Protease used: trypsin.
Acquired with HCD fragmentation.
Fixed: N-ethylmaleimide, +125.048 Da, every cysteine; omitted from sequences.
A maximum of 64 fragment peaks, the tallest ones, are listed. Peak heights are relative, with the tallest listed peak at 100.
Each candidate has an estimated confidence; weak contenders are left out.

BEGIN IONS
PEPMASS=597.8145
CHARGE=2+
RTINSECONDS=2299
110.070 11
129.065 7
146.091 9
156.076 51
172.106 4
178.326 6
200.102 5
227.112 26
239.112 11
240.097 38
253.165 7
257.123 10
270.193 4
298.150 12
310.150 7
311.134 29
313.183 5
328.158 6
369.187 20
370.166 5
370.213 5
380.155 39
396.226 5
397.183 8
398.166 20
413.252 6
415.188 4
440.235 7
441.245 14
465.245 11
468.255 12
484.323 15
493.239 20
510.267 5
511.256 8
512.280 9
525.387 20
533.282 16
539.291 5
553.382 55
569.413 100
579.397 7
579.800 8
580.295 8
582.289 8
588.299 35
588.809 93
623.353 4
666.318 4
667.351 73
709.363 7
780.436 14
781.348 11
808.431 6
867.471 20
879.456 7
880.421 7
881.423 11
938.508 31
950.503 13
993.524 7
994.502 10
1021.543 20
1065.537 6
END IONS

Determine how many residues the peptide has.
13 residues.

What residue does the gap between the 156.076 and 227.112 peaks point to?
Here the gap is 71.036, a match for alanine (A) with its residue mass of 71.037.

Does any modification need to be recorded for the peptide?
No modifications to list.

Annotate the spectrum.
156.076 = y1 +H, 227.112 = y2 +A, 298.150 = y3 +A, 369.187 = y4 +A, 468.255 = y5 +V, 539.291 = y6 +A, 667.351 = y8 +AG, 780.436 = y9 +I, 867.471 = y10 +S, 938.508 = y11 +A, 257.123 = b2 +QQ, 328.158 = b3 +A, 415.188 = b4 +S, 239.112 = b2-18, 240.097 = b2-17, 310.150 = b3-18, 311.134 = b3-17, 397.183 = b4-18, 398.166 = b4-17, 510.267 = b5-18, 511.256 = b5-17, 582.289 = b6-17, 709.363 = b8-18, 808.431 = b9-18, 879.456 = b10-18, 950.503 = b11-18, 1021.543 = b12-18, 588.809 = parent-18^2, 129.065 = internal AG, 172.106 = internal QA-28, 200.102 = internal QA, 313.183 = internal IAGA, 110.070 = H immonium

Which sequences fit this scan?
QQASIAGAVAAAH - 0.99